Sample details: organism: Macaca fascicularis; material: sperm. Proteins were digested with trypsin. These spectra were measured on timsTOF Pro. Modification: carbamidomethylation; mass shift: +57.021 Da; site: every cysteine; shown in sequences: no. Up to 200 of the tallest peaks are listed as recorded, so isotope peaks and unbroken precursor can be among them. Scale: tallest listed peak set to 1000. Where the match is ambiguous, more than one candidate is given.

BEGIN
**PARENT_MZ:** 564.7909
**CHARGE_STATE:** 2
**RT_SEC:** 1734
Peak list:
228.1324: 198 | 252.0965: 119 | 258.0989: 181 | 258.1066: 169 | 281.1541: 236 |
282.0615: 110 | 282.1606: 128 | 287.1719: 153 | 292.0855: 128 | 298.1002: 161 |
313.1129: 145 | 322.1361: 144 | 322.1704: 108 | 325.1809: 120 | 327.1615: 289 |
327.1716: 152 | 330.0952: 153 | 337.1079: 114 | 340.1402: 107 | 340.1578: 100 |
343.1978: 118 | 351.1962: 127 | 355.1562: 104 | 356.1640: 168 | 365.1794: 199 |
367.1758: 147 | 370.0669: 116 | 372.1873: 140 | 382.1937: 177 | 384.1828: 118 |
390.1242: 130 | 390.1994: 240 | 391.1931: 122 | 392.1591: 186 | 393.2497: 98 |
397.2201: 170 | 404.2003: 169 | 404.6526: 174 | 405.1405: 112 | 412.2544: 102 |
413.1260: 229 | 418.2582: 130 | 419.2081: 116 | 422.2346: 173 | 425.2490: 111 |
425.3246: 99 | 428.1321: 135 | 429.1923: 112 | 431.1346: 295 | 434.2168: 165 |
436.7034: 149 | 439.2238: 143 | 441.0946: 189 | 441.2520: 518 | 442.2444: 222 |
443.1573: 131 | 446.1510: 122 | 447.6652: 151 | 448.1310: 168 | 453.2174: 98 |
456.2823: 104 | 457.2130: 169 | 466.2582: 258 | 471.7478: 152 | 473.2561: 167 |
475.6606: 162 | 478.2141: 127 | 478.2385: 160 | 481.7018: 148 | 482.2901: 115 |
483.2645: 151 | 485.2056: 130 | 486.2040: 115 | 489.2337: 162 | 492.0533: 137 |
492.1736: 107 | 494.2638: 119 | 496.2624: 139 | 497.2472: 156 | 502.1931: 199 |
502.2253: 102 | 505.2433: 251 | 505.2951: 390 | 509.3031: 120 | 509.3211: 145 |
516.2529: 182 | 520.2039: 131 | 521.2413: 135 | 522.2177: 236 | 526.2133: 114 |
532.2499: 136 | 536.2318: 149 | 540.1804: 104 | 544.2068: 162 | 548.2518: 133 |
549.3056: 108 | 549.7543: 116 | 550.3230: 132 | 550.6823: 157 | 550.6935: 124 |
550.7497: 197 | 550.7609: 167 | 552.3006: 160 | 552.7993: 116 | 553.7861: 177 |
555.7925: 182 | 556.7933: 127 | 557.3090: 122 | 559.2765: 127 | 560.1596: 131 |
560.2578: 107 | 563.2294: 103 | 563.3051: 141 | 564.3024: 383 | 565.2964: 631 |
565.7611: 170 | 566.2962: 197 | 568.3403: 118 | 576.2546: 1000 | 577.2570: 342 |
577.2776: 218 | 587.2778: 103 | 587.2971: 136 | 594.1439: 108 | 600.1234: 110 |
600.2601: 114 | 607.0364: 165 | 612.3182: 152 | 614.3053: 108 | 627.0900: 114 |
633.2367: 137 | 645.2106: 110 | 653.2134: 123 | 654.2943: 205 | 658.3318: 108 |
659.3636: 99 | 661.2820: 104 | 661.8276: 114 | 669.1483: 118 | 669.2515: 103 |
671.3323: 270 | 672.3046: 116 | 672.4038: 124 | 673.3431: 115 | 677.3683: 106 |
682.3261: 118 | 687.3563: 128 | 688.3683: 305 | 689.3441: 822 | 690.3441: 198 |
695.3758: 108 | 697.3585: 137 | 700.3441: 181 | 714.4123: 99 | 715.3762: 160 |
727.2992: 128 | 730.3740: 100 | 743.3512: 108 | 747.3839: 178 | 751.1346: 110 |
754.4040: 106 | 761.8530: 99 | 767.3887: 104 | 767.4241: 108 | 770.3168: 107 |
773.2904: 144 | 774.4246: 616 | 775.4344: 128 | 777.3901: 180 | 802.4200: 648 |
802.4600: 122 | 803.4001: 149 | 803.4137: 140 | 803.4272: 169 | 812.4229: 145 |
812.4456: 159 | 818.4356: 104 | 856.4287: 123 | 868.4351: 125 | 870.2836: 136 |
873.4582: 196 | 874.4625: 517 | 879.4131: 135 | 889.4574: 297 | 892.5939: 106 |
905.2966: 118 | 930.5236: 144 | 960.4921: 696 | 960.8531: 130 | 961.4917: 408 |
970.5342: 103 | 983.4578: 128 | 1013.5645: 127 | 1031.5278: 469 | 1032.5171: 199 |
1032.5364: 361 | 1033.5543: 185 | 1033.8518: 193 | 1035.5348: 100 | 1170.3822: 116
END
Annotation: 390.1994 y3, 576.2546 y5, 689.3441 y6, 802.4200 y7, 873.4582 y8, 960.4921 y9, 1031.5278 y10, 327.1615 b4, 868.4351 b9, 372.1873 y3-H2O, 671.3323 y6-H2O, 672.3046 y6-NH3, 856.4287 y8-NH3, 471.7478 y9-H2O++, 422.2346 b5-H2O, 228.1324 a3, 555.7925 precursor-H2O++, 429.1923 LGEE internal, 577.2570 y5 isotope, 690.3441 y6 isotope, 961.4917 y9 isotope, 1032.5364 y10 isotope
Top hit: PASALLGEENK (confidence 99%)
Molecular formula: C48H81N13O18
Monoisotopic mass: 1127.5823 Da
Error: -13.3 ppm
Explained intensity: 21%
Backbone bonds with an ion: 8 of 10